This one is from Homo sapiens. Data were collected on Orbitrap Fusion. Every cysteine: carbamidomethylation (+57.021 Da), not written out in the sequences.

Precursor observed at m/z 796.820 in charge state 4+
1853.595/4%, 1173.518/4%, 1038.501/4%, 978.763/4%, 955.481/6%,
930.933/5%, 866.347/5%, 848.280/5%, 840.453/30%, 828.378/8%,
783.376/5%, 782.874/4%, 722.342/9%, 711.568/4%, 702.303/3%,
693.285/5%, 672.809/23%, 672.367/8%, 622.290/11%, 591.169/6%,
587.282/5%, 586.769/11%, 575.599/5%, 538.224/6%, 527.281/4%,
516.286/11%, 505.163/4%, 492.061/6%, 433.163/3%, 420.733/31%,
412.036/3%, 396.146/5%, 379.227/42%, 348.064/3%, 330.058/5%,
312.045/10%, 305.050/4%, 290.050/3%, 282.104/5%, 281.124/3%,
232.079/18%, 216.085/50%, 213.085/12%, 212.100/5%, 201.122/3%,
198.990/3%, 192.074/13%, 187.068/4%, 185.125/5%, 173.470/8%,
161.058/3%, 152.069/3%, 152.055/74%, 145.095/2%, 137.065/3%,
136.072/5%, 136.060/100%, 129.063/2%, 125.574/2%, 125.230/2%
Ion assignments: no assignments
Top candidate: not identified
Neutral mass: 3183.251 Da